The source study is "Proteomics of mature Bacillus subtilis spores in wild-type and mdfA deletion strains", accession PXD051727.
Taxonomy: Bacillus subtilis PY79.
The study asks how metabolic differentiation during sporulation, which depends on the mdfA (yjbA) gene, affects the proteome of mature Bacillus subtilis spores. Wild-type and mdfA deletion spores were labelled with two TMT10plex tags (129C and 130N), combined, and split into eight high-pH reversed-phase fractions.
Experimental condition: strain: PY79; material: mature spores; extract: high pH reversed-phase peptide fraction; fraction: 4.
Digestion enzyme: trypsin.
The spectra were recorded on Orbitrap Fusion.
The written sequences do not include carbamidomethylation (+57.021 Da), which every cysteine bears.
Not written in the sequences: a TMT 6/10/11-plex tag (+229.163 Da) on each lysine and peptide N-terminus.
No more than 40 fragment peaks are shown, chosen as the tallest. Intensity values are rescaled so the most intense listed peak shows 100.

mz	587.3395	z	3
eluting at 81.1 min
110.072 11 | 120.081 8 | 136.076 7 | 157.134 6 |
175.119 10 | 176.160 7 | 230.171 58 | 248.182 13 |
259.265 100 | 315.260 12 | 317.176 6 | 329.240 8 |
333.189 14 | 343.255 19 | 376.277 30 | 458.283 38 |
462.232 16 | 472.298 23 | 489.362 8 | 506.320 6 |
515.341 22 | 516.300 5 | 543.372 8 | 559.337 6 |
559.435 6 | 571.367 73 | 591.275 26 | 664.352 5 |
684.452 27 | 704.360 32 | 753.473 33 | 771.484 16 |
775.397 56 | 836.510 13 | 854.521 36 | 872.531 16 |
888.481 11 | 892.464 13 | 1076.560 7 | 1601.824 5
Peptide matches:
1. VELISTIAIEEGTR - very high, 99%
Monoisotopic mass: 1758.9930 Da
Protein match: Elongation factor Tu (tuf, P33166)
Measured neutral mass: 1758.997 Da
Stretches of unproven order: G12-T13
Labelled peaks: 175.119 -> y1, 333.189 -> y3, 462.232 -> y4, 591.275 -> y5, 704.360 -> y6, 775.397 -> y7, 888.481 -> y8, 1076.560 -> y10, 329.240 -> b1, 458.283 -> b2, 571.367 -> b3, 684.452 -> b4, 771.484 -> b5, 872.531 -> b6, 753.473 -> b5-H2O, 854.521 -> b6-H2O, 543.372 -> a3, 230.171 -> intact tag